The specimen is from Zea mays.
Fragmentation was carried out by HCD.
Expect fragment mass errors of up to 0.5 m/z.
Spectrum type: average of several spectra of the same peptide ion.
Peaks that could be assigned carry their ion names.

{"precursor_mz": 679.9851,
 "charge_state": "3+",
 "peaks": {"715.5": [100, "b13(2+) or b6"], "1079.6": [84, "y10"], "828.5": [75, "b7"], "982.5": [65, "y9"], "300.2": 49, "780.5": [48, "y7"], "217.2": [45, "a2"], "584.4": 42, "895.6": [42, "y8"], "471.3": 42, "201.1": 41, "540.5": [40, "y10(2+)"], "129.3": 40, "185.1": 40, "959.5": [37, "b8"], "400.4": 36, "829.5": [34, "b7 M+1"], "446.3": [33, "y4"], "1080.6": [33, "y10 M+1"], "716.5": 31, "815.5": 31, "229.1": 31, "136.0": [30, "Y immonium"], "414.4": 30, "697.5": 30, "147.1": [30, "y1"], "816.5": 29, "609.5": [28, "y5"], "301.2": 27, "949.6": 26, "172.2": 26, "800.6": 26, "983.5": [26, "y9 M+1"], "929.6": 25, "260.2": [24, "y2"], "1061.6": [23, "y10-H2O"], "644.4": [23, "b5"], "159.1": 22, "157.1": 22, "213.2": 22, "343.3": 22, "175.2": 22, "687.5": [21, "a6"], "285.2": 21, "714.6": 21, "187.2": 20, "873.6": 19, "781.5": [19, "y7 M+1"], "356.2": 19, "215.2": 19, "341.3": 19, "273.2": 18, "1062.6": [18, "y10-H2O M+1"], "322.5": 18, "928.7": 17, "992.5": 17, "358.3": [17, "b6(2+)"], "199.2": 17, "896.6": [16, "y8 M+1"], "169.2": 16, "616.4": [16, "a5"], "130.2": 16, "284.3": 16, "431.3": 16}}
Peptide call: MLDFHALMPSDGNYGELK
Reliability: 99%
Modified residues: none | Formula: C90H136N22O28S2 | Calculated mass: 2036.9336 Da | Share of listed intensity explained: 48%